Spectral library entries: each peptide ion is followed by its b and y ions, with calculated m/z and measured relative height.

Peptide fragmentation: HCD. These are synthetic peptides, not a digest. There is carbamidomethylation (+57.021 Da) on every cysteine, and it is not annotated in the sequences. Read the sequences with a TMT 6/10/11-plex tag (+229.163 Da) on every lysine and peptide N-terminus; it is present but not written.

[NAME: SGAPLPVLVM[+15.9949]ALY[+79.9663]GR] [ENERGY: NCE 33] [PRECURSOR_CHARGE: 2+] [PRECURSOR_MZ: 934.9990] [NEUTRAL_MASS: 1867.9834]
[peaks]
175.119	15 y(1)+
232.140	5 y(2)+
317.202	15 b(1)+
374.224	17 b(2)+
445.261	100 b(3)+
475.170	6 y(3)+
542.314	9 b(4)+
588.254	6 y(4)+
655.398	60 b(5)+
659.291	13 y(5)+
806.327	6 y(6)+
851.519	19 b(7)+
905.395	7 y(7)+
964.603	18 b(8)+
1018.479	5 y(8)+
1063.671	14 b(9)+
1210.707	3 b(10)+
1214.600	20 y(10)+
1394.828	8 b(12)+
1424.737	19 y(12)+
1552.796	5 y(14)+
1694.879	3 b(14)+
//

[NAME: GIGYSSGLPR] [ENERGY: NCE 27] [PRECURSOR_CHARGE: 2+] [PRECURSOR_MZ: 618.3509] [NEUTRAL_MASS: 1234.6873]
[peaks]
175.119	52 y(1)+
272.172	48 y(2)+
287.192	33 b(1)+
385.256	8 y(3)+
400.276	42 b(2)+
442.277	13 y(4)+
457.297	15 b(3)+
529.309	8 y(5)+
620.361	29 b(4)+
707.393	15 b(5)+
779.405	10 y(7)+
794.425	12 b(6)+
836.426	42 y(8)+
851.446	40 b(7)+
949.510	15 y(9)+
964.530	100 b(8)+
1061.583	12 b(9)+
//

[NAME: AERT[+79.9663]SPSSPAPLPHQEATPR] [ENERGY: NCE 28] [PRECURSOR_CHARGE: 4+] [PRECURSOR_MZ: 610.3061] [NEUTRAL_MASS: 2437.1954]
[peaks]
175.119	6 y(1)+
272.172	9 y(2)+
293.679	3 b(3)++
351.182	3 y(6)++
384.186	36 b(4)++
419.712	13 y(7)++
427.702	24 b(5)++
444.257	13 y(4)+
468.238	87 y(8)++
519.745	6 b(7)++
563.261	12 b(8)++
573.299	46 y(5)+
579.956	22 b(14)+++
622.642	16 b(15)+++
647.306	100 b(10)++
657.352	12 y(12)++
665.656	6 b(16)+++
695.832	5 b(11)++
700.868	4 y(13)++
701.358	48 y(6)+
744.384	8 y(14)++
752.374	80 b(12)++
792.910	24 y(15)++
836.426	17 y(16)++
838.417	15 y(7)+
869.430	4 b(14)++
935.469	33 y(8)+
1145.606	4 y(10)+
//

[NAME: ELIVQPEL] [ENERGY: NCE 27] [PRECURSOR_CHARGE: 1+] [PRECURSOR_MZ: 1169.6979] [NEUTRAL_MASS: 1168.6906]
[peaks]
358.197	3 y(3)+
359.213	4 b(1)+
472.297	11 b(2)+
486.256	2 y(4)+
585.381	32 b(3)+
684.449	42 b(4)+
812.508	100 b(5)+
1038.603	7 b(7)+
//

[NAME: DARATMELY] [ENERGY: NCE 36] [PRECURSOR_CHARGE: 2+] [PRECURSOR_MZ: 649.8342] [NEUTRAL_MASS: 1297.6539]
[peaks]
182.081	16 y(1)+
295.165	10 y(2)+
322.190	2 b(4)++
345.197	20 b(1)+
372.714	7 b(5)++
416.234	4 b(2)+
438.234	10 b(6)++
502.755	100 b(7)++
559.297	25 b(8)++
572.335	2 b(3)+
744.420	2 b(5)+
875.461	4 b(6)+
883.434	2 y(7)+
954.471	59 y(8)+
1004.503	21 b(7)+
1117.587	3 b(8)+
//

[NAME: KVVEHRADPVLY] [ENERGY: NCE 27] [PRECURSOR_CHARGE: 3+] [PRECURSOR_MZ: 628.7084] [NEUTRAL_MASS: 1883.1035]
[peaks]
182.081	39 y(1)+
294.218	7 b(1)++
295.165	34 y(2)+
343.752	9 b(2)++
393.286	14 b(3)++
457.807	23 b(4)++
491.286	34 y(4)+
697.419	100 b(8)++
745.946	5 b(9)++
795.480	57 b(10)++
852.022	36 b(11)++
970.510	7 y(8)+
1099.553	5 y(9)+
//

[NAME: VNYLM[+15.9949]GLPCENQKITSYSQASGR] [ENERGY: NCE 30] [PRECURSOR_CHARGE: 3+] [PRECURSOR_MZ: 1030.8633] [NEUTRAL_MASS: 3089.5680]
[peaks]
329.239	60 b(1)+
443.282	20 b(2)+
606.345	40 b(3)+
719.429	40 b(4)+
834.947	40 y(13)++
923.486	20 b(6)+
956.443	40 y(9)+
1011.531	20 b(13)++
1028.010	100 y(16)++
1036.570	60 b(7)+
1069.527	20 y(10)+
1113.063	40 y(18)++
1243.645	20 b(17)++
//